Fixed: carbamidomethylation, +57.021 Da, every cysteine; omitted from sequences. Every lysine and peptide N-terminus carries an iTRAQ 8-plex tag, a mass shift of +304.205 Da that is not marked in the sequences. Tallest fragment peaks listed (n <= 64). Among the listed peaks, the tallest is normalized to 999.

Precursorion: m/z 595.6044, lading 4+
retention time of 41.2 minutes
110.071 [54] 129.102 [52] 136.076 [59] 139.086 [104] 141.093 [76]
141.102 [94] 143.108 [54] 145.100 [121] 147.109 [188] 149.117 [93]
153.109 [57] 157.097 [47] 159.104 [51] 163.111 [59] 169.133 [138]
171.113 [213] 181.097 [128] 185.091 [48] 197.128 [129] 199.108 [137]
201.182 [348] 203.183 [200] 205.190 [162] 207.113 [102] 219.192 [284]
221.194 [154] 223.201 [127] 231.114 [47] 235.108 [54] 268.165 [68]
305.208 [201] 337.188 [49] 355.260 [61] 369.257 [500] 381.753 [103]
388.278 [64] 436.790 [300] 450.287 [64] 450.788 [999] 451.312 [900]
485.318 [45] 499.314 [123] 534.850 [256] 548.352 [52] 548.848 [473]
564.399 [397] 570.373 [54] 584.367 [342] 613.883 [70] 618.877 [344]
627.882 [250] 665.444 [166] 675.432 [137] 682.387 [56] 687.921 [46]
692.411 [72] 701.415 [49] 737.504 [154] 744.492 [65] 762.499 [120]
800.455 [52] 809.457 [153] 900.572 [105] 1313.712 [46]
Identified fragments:
450.788 b2++
451.312 y1+
369.257 b1++
548.848 b4++
564.399 y2+
618.877 b6-H2O++
584.367 b5++
627.882 b6++
171.113 internal VA
305.208 whole tag
665.444 y3+
737.504 b1+
809.457 b9++
169.133 internal PV-CO
199.108 internal PT
197.128 internal PV
181.097 internal PT-H2O
499.314 b3++
762.499 y4+
900.572 b2+
381.753 y4++
207.113 internal SF-CO
692.411 b7-H2O++
268.165 internal PVA
744.492 y4-H2O+
136.076 Imm-Y
235.108 internal SF
800.455 b9-H2O++
701.415 b7++
Matches:
#1 KYPVASFTDPTLK, probability 99%
Modifications: only the fixed ones | Precursor error: -3.9 ppm | Matched intensity: 64% | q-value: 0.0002 | Observed mass: 2378.388 Da

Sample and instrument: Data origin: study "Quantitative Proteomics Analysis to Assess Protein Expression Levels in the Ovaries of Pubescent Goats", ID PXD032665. Organism(s): Capra hircus. The peptides result from digestion with trypsin. Source instrument: Q Exactive HF.